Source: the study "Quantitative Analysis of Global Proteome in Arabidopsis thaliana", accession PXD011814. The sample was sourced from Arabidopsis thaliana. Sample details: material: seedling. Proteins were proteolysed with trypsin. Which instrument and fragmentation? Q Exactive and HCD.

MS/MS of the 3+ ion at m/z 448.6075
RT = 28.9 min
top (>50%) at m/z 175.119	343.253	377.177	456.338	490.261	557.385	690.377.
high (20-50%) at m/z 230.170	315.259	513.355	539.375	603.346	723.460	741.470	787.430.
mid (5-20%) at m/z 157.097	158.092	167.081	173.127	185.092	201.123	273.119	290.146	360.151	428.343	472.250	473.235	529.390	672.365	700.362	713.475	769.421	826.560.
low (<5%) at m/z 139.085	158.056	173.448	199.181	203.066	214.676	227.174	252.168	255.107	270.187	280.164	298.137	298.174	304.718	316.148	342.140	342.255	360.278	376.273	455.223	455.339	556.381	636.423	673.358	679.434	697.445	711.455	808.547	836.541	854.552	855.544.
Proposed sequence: [TMT6plex]-LITPSILSDR [0.99]
Chemical formula: C57[13C]4H107N14[15N]O18
Calculated mass: 1342.8023 Da
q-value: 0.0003
Precursor neutral mass: 1342.801 Da
Residues the ladder does not order: none
Explained peaks: 175.119 y1, 290.146 y2, 377.177 y3, 490.261 y4, 603.346 y5, 690.377 y6, 787.430 y7, 343.253 b1, 456.338 b2, 557.385 b3, 741.470 b5, 854.552 b6, 158.092 y1-17, 273.119 y2-17, 360.151 y3-17, 472.250 y4-18, 473.235 y4-17, 672.365 y6-18, 769.421 y7-18, 539.375 b3-18, 636.423 b4-18, 723.460 b5-18, 836.541 b6-18, 315.259 a1, 428.343 a2, 529.390 a3, 713.475 a5, 826.560 a6, 157.097 int(PS-28), 167.081 int(PS-18), 173.127 int(SI-28), 185.092 int(PS), 199.181 int(IL-28), 201.123 int(SI), 203.066 int(SD), 227.174 int(IL), 280.164 int(PSI-18), 298.137 int(LSD-18), 298.174 int(PSI), 316.148 int(LSD), 230.170 cleaved tag